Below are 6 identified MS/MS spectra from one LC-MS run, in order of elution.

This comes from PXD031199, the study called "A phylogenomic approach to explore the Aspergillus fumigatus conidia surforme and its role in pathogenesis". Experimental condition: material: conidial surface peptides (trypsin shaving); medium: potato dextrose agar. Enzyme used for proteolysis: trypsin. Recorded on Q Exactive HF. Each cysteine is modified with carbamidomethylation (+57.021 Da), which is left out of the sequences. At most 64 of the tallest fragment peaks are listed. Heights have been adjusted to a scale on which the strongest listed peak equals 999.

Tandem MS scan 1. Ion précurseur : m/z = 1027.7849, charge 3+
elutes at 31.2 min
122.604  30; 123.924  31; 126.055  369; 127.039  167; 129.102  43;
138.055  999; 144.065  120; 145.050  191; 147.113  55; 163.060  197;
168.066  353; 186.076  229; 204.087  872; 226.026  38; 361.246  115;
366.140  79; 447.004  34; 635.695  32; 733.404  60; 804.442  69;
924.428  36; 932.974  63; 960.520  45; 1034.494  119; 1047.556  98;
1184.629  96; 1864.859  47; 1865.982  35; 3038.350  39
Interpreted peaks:
y1-H2O	129.102
ox HexNAc fragment	138.055
ox HexNAc fragment	144.065
y1	147.113
ox HexNAc-2H2O	168.066
ox HexNAc-H2O	186.076
ox HexNAc	204.087
y3	361.246
ox HexHexNAc	366.140
y7	733.404
y8	804.442
Y0 2+	932.974
y10	960.520
Y1 2+	1034.494
y11	1047.556
y12	1184.629
Putative IDs:
1. DN(HexNAc2Hex5)VTNHHSGVAGSLDTIK: 90%
Precursor error: +0.8 ppm
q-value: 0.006
From protein: chitinase (AFUA_3G07160, A4D9F7)
Protein positions: 208-225
Order not shown by the fragments: D1-H6, G9-V10, G12-D15, T16-I17

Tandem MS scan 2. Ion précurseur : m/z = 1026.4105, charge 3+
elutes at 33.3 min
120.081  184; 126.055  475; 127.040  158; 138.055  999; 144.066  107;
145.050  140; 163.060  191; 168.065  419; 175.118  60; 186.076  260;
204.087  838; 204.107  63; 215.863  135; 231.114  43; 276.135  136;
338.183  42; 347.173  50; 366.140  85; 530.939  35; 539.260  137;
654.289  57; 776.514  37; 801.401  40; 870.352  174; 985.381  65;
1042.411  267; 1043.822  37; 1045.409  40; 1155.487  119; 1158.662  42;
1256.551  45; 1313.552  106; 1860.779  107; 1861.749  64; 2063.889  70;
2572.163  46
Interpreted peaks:
immonium F	120.081
ox HexNAc fragment	138.055
ox HexNAc fragment	144.066
ox HexNAc-2H2O	168.065
y1	175.118
ox HexNAc-H2O	186.076
ox HexNAc	204.087
b3	276.135
y2	338.183
b4	347.173
ox HexHexNAc	366.140
y4	539.260
y5	654.289
b9-H2O	801.401
y7	870.352
y8	985.381
y9	1042.411
y10	1155.487
y11	1256.551
y12	1313.552
Y0	1860.779
Y1	2063.889
Putative IDs:
1. GAFASN(HexNAc2Hex5)GTLGDSEDSNYR: 90%
Precursor error: -1.8 ppm
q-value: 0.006
From protein: Glutaminase GtaA (AFUA_3G07030, Q4WWT9)
Protein positions: 231-248
Order not shown by the fragments: G1-F3, S5-N6, S12-E13, S15-N16

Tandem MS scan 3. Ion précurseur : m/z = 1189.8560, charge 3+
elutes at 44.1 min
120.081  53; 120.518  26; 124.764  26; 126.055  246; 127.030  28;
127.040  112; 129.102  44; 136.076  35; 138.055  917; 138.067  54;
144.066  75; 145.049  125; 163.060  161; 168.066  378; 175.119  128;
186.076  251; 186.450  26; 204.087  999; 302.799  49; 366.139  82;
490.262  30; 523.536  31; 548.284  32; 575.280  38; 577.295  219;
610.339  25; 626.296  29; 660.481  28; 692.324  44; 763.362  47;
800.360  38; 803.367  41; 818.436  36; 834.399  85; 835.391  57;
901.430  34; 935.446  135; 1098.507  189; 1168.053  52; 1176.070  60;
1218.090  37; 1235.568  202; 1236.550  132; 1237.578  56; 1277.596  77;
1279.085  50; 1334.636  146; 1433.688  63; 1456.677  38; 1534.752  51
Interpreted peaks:
immonium F	120.081
immonium Y	136.076
ox HexNAc fragment	138.055
ox HexNAc fragment	144.066
ox HexNAc-2H2O	168.066
y1	175.119
ox HexNAc-H2O	186.076
ox HexNAc	204.087
ox HexHexNAc	366.139
y4	490.262
b5	575.280
y5	577.295
y6	692.324
y7	763.362
b7-NH3	800.360
y8	834.399
y9	935.446
y10	1098.507
Y0 2+	1176.070
y11	1235.568
Y1 2+	1277.596
y12	1334.636
y14	1534.752
Putative IDs:
1. LADQFN(HexNAc2Hex5)QTVVHYTAADSSVER: 90%
Precursor error: +1.2 ppm
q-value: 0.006
From protein: Mannosylphosphate transferase (Mnn4), putative (AFUA_1G12630, Q4WSI7)
Protein positions: 146-166
Order not shown by the fragments: L1-F5, N6-Q7, T8-V9, S18-E20

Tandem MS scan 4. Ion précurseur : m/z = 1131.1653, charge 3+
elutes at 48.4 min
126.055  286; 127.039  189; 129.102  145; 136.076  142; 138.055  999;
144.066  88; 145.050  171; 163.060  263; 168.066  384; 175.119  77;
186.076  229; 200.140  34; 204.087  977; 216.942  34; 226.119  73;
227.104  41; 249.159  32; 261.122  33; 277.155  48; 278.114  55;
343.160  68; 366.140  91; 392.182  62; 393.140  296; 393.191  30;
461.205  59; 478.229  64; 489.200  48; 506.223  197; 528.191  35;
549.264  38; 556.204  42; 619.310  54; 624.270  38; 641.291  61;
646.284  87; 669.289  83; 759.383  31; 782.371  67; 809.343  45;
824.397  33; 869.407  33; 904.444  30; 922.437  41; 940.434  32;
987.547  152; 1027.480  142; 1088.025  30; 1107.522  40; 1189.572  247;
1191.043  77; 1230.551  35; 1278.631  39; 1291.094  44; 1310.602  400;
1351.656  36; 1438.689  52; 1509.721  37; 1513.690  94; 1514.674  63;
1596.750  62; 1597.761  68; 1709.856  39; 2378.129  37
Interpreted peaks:
immonium Y	136.076
ox HexNAc fragment	138.055
ox HexNAc fragment	144.066
ox HexNAc-2H2O	168.066
y1	175.119
ox HexNAc-H2O	186.076
int AK	200.140
ox HexNAc	204.087
int EP	227.104
int LY-CO	249.159
int LY	277.155
b2	278.114
int NDL	343.160
ox HexHexNAc	366.140
int DLY	392.182
b3	393.140
int EPAY	461.205
a4	478.229
b4-NH3	489.200
b4	506.223
ox Hex2HexNAc	528.191
a5	641.291
b5	669.289
b6	782.371
y7	824.397
b7	869.407
b8-H2O	922.437
b8	940.434
Y0 2+	1088.025
y10	1107.522
Y1 2+	1189.572
Y2 2+	1291.094
b12	1351.656
Y1	2378.129
Putative IDs:
1. YNDLYLSAKPGEPAYFGN(HexNAc2Hex5)R: 90%
Precursor error: +2.3 ppm
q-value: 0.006
From protein: Cytosolic Cu/Zn superoxide dismutase, putative (AFUA_1G11640, Q4WSU0)
Protein positions: 150-168
Order not shown by the fragments: Y1-N2, P10-E12, P13-N18

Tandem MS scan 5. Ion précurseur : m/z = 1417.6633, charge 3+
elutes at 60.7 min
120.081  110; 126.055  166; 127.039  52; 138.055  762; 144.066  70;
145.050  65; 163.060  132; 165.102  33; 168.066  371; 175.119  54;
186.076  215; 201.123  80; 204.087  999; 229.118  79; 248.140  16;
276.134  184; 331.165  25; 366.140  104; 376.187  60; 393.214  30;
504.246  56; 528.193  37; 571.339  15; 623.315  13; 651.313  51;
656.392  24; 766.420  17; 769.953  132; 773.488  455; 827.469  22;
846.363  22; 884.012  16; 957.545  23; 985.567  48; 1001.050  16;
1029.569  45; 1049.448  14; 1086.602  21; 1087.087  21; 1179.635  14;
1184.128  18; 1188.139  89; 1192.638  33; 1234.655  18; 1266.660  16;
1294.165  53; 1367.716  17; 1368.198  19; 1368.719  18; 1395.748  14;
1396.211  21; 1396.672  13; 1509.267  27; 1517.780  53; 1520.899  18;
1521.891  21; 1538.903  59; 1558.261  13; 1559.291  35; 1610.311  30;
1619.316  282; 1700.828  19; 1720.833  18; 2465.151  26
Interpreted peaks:
immonium F	120.081
ox HexNAc fragment	138.055
ox HexNAc fragment	144.066
ox HexNAc-2H2O	168.066
y1	175.119
ox HexNAc-H2O	186.076
a2	201.123
ox HexNAc	204.087
b2	229.118
int FQ-CO	248.140
int FQ	276.134
ox HexHexNAc	366.140
b3	376.187
b4	504.246
ox Hex2HexNAc	528.193
y10 2+	571.339
a5	623.315
b5	651.313
y12 2+	656.392
y14 2+	769.953
y7	773.488
y15 2+	827.469
b7-NH3	846.363
y16 2+	884.012
y17 2+	957.545
y9	985.567
y19 2+	1029.569
y20 2+	1086.602
y22-NH3 2+	1184.128
y22 2+	1192.638
Y0 2+	1517.780
y14-H2O	1520.899
y14-H2O 13C	1521.891
y14	1538.903
Y1 2+	1619.316
Putative IDs:
1. DIFQFPDN(HexNAc2Hex5)GSFIDNIAVRPDGTLLLTR: 90%
Precursor error: -2.5 ppm
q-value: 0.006
From protein: SMP-30/Gluconolactonase/LRE-like region domain-containing protein (AFUA_8G01980, Q4WBE2)
Protein positions: 99-125
Order not shown by the fragments: D1-I2, P6-D7, G9-S10, N14-I15, A16-V17, P19-D20, G21-T26

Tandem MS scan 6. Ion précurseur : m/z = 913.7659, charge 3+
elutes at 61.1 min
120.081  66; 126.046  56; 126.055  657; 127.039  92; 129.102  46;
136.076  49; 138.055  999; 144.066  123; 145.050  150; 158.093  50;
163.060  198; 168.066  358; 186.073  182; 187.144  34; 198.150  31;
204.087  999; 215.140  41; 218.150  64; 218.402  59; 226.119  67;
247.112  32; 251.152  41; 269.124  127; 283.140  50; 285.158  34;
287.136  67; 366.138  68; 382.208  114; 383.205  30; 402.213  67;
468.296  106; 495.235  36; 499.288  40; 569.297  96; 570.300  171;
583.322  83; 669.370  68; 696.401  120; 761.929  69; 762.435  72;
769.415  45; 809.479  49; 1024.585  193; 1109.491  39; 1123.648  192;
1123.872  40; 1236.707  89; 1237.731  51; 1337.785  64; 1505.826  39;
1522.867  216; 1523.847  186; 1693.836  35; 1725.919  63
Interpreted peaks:
y1-H2O	129.102
ox HexNAc fragment	138.055
ox HexNAc fragment	144.066
a2	158.093
ox HexNAc-2H2O	168.066
ox HexNAc-H2O	186.073
int TI-CO	187.144
ox HexNAc	204.087
int TI	215.140
y2	218.150
int HI	251.152
b3-H2O	269.124
b3	287.136
ox HexHexNAc	366.138
b4-H2O	382.208
y4	468.296
b5	499.288
b6-NH3	569.297
y5	583.322
y6	696.401
Y0 2+	761.929
Y0 2+ 13C	762.435
y7	809.479
y9	1024.585
y10	1123.648
y12	1337.785
Y0	1522.867
Y1	1725.919
Putative IDs:
1. N(HexNAc2Hex5)ATIVSQILDHIAK: 90%
Precursor error: +0.6 ppm
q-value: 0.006
From protein: Probable mannosyl-oligosaccharide alpha-1,2-mannosidase 1B (mns1B, Q4WRZ5)
Protein positions: 87-100
Order not shown by the fragments: N1-A2, S6-Q7, H11-I12, A13-K14